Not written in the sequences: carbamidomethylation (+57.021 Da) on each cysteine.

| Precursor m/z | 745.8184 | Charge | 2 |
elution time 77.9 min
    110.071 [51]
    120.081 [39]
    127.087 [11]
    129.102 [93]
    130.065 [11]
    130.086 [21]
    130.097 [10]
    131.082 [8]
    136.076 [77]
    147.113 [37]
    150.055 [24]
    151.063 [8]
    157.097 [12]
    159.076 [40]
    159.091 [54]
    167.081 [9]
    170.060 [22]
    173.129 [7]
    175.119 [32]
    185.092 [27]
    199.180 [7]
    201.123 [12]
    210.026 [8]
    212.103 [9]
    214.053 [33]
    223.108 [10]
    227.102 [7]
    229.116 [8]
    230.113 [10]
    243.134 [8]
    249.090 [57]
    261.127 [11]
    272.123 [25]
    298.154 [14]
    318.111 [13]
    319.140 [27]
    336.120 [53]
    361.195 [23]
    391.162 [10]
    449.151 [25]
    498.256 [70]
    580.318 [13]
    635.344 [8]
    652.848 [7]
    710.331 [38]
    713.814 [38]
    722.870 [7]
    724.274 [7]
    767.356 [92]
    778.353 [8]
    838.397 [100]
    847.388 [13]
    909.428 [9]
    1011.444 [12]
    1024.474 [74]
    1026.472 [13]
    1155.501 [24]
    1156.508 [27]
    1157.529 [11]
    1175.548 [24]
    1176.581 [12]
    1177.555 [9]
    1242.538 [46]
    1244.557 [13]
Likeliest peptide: TM[Oxidation]SMWAGPDHWR, near certain
Elemental formula: C65H91N19O18S2
Share of listed intensity explained: 53%
Backbone bonds with an ion: 9 of 11
Neutral mass: 1489.622 Da
Peak assignments:
    110.071 [51] H immonium
    120.081 [39] none
    127.087 [11] none
    129.102 [93] none
    130.065 [11] none
    130.086 [21] none
    130.097 [10] none
    131.082 [8] none
    136.076 [77] none
    147.113 [37] none
    150.055 [24] none
    151.063 [8] none
    157.097 [12] none
    159.076 [40] none
    159.091 [54] W immonium
    167.081 [9] none
    170.060 [22] none
    173.129 [7] none
    175.119 [32] y(1)
    185.092 [27] b(2)-CH4SO
    199.180 [7] none
    201.123 [12] none
    210.026 [8] none
    212.103 [9] none
    214.053 [33] none
    223.108 [10] none
    227.102 [7] none
    229.116 [8] none
    230.113 [10] none
    243.134 [8] none
    249.090 [57] b(2)
    261.127 [11] none
    272.123 [25] b(3)-CH4SO
    298.154 [14] none
    318.111 [13] b(3)-H2O
    319.140 [27] none
    336.120 [53] b(3)
    361.195 [23] y(2)
    391.162 [10] none
    449.151 [25] b(4)-H2O
    498.256 [70] y(3)
    580.318 [13] none
    635.344 [8] none
    652.848 [7] none
    710.331 [38] y(5)
    713.814 [38] precursor-CH4SO++
    722.870 [7] none
    724.274 [7] b(6)
    767.356 [92] y(6)
    778.353 [8] none
    838.397 [100] y(7)
    847.388 [13] none
    909.428 [9] none
    1011.444 [12] none
    1024.474 [74] y(8)
    1026.472 [13] none
    1155.501 [24] y(9)
    1156.508 [27] y(9) M+1
    1157.529 [11] none
    1175.548 [24] none
    1176.581 [12] none
    1177.555 [9] none
    1242.538 [46] y(10)
    1244.557 [13] none

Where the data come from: The sample was taken from Homo sapiens. Recorded for this sample: strain: LoVo. Digested with trypsin. The data were collected using HCD fragmentation.